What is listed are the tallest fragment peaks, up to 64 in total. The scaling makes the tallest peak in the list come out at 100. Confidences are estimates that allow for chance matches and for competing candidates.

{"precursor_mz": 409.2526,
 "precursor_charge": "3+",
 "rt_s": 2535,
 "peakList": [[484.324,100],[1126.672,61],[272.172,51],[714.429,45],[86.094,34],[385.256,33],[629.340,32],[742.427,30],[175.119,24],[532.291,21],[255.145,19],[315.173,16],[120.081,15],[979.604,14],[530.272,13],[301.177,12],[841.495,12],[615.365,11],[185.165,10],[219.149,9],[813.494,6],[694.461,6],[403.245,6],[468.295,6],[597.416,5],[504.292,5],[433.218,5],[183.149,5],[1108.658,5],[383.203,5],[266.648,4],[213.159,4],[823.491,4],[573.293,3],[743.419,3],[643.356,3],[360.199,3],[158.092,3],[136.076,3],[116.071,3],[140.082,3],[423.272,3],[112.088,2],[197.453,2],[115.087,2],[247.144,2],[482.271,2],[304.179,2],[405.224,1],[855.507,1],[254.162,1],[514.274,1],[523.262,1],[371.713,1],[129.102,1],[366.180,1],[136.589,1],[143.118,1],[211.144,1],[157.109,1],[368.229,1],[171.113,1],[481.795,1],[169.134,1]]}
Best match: KTNRELVLPR
Estimated confidence: 50%
Could also be: KTNREVLLPR (confidence 25%); other (confidence 25%)
Ions assigned for the first candidate: 86.09 [imm L/I], 112.09 [imm R-NH3], 136.59 [y2(2+)], 157.11 [y1-H2O], 158.09 [y1-NH3], 175.12 [y1], 183.15 [internal LP-CO], 185.17 [internal LV-CO], 211.14 [internal LP], 213.16 [internal LV], 254.16 [y2-H2O], 255.15 [y2-NH3], 272.17 [y2], 315.17 [b5(2+)], 368.23 [y3-NH3], 371.71 [b6(2+)], 385.26 [y3], 403.25 [precursor-H2O(3+)], 484.32 [y4], 597.42 [y5], 629.34 [b5], 714.43 [a6], 742.43 [b6], 813.49 [a7], 823.49 [b7-H2O], 841.50 [b7]

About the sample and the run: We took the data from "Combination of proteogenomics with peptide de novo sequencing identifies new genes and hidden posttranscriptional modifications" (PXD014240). Sample: Sordaria macrospora. The sample: strain: R19027 (wild type); genotype: wild type; genome: PRJNA391581; material: mycelium; time: 7 days; medium: BMM liquid medium; method: trypsin digestion, pH 8. Protease for the digest: trypsin.